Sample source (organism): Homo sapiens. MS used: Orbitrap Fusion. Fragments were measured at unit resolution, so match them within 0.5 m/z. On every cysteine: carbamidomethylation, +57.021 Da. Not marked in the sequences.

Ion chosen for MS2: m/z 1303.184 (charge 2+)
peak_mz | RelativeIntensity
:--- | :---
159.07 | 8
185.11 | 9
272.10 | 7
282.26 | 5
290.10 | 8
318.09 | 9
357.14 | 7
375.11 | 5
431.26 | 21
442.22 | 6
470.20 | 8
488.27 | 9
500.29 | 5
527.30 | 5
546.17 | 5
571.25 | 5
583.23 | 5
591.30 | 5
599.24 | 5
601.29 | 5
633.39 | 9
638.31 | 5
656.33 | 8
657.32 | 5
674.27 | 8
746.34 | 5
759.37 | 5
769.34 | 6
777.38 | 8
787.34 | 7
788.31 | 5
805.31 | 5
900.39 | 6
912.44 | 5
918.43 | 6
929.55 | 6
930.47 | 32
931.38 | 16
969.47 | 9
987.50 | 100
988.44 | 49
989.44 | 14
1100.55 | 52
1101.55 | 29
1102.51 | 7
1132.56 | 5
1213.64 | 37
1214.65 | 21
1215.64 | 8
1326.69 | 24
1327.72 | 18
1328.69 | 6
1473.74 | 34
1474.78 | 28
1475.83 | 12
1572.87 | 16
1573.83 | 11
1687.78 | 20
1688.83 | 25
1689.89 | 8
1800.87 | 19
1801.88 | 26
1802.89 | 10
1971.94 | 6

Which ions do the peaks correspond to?
- 185.11: y1
- 290.10: a2
- 318.09: b2
- 431.26: y3
- 546.17: y4
- 633.39: y5
- 674.27: b6-18
- 746.34: y6
- 777.38: a7
- 787.34: b7-18
- 805.31: b7
- 900.39: b8-18
- 912.44: y8-18
- 918.43: b8
- 930.47: y8
- 931.38: y8 isotope
- 969.47: y9-18
- 987.50: y9
- 988.44: y9 isotope
- 1100.55: y10
- 1101.55: y10 isotope
- 1132.56: b10
- 1213.64: y11
- 1214.65: y11 isotope
- 1326.69: y12
- 1327.72: y12 isotope
- 1473.74: y13
- 1474.78: y13 isotope
- 1572.87: y14
- 1573.83: y14 isotope
- 1687.78: y15
- 1688.83: y15 isotope
- 1800.87: y16
- 1801.88: y16 isotope

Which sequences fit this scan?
{"WMSETGIIDVFLLLGPSISDVFR[+10.0083]": "99%"}

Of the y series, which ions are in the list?
y1, y3, y4, y5, y6, y8, y9, y10, y11, y12, y13, y14, y15 and y16.

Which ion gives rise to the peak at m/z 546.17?
The identity of the m/z 546.17 peak is y4: the last 4 residues (DVFR), charge 1+.

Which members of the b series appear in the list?
b2, b7, b8 and b10.